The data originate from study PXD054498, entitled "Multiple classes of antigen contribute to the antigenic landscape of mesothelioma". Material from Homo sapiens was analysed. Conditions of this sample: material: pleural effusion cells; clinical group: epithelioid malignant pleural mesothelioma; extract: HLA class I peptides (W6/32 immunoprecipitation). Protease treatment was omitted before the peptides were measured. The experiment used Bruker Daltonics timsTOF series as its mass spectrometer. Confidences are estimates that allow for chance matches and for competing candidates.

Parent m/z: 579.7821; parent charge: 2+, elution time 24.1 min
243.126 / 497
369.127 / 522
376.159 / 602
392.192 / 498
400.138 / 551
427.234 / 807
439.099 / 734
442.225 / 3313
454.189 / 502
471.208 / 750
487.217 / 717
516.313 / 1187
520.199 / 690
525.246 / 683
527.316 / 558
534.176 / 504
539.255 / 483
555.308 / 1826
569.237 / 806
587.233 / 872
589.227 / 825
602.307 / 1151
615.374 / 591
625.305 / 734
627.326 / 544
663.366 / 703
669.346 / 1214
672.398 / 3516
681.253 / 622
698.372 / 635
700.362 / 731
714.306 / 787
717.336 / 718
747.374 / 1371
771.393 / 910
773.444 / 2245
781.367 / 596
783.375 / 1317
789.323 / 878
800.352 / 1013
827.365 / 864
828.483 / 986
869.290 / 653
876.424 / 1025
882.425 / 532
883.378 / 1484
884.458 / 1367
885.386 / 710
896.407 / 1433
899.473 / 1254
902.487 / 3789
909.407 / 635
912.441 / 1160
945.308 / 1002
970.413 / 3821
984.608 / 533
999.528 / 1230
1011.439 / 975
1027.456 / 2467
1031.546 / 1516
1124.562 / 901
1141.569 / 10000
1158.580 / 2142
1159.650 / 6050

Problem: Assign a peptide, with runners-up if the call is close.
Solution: IEAQINNEDL
Estimated probability: 0.99
Other contenders: n/a

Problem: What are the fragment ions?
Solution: 376.159 y3; 717.336 y6; 243.126 b2; 442.225 b4; 555.308 b5; 669.346 b6; 783.375 b7; 912.441 b8; 1027.456 b9; 587.233 y5-NH3; 827.365 y7-H2O; 527.316 a5

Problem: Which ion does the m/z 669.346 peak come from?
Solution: That peak, m/z 669.346, is b6: the first 6 residues (IEAQIN), charge 1+.

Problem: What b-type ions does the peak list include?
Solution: b2, b4, b5, b6, b7, b8 and b9.

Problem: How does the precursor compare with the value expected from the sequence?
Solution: The calculated m/z comes out at 579.7855, for an error of -5.9 ppm.

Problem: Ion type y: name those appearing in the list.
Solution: y3 and y6.